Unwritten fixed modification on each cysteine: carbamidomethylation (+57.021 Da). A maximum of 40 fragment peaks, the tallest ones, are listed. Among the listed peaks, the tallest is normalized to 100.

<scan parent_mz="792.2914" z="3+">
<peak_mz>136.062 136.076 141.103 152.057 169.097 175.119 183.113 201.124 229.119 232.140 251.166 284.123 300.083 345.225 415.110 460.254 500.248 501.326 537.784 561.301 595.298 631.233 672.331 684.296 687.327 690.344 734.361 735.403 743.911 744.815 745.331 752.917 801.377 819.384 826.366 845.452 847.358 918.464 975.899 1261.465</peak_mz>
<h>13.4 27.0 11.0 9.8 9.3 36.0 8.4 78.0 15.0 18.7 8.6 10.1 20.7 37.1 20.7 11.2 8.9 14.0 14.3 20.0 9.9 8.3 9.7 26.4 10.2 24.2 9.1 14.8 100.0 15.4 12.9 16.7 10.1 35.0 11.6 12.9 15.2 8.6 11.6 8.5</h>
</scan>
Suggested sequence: RDLDS[+79.9663]DYDS[+79.9663]DDVEETDIGR
Confidence in the match: 98%
Competing matches: none in contention
PTMs: phosphorylation on S5 and phosphorylation on S9
Monoisotopic mass: 2373.8523 Da
Explained intensity: 38%
Precursor neutral mass: 2373.852 Da
Fragment matches: 345.225 = y3, 175.119 = y1, 819.384 = y7, 136.076 = Imm-Y, 684.296 = b6-H3PO4, 690.344 = y6, 561.301 = y5, 232.140 = y2, 847.358 = b7-H3PO4, 460.254 = y4, 801.377 = y7-H2O, 672.331 = y6-H2O, 500.248 = b4, 918.464 = y8

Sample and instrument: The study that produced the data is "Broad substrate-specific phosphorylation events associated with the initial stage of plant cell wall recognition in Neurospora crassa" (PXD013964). Species sampled: Neurospora crassa. Conditions of this sample: strain: FGSC 2489; genotype: wild type; medium: Vogel's salts, pre-grown on 2% sucrose; treatment: glucomannodextrins; dose: 2 mM; time: 2 minute; extract: IMAC phosphopeptide enrichment. Instrument for these spectra: Q Exactive.